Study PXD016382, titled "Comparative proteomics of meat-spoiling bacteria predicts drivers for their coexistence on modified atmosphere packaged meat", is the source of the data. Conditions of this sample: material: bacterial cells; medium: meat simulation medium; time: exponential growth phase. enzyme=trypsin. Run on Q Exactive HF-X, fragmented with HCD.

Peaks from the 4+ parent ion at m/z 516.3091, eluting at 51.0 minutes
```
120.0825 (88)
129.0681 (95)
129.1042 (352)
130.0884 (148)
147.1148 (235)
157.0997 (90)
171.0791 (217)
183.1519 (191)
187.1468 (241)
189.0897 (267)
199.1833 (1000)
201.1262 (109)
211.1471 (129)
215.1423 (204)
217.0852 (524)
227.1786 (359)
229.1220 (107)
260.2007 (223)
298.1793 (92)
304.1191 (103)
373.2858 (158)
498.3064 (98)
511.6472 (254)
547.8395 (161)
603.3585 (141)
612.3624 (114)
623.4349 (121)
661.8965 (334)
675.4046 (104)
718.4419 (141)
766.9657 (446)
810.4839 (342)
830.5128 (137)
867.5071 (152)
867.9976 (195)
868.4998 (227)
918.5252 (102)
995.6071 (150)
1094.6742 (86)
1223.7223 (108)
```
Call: ILTDSPIVEVKEDHILLK (confidence 0.99)
Modifications: none
Elemental formula: C94H160N22O29
Monoisotopic mass: 2061.1722 Da
Matched intensity: 91%
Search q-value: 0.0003
Precursor neutral mass: 2061.207 Da
Stretches of unproven order: E12-D13, H14-I15
Matched peaks:
m/z 147.1148: y1+
m/z 260.2007: y2+
m/z 373.2858: y3+
m/z 187.1468: y3++
m/z 623.4349: y5+
m/z 867.5071: y7+
m/z 995.6071: y8+
m/z 498.3064: y8++
m/z 1094.6742: y9+
m/z 547.8395: y9++
m/z 1223.7223: y10+
m/z 612.3624: y10++
m/z 661.8965: y11++
m/z 718.4419: y12++
m/z 766.9657: y13++
m/z 511.6472: y13+++
m/z 810.4839: y14++
m/z 867.9976: y15++
m/z 918.5252: y16++
m/z 227.1786: b2+
m/z 129.1042: y1-H2O+
m/z 130.0884: y1-NH3+
m/z 603.3585: y10-H2O++
m/z 199.1833: a2+
m/z 183.1519: internal-PI-CO
m/z 189.0897: internal-TD-CO
m/z 201.1262: internal-VE-CO
m/z 211.1471: internal-PI
m/z 215.1423: internal-LT
m/z 217.0852: internal-TD
m/z 229.1220: internal-VE
m/z 298.1793: internal-SPI
m/z 304.1191: internal-TDS
m/z 868.4998: y15++ M+1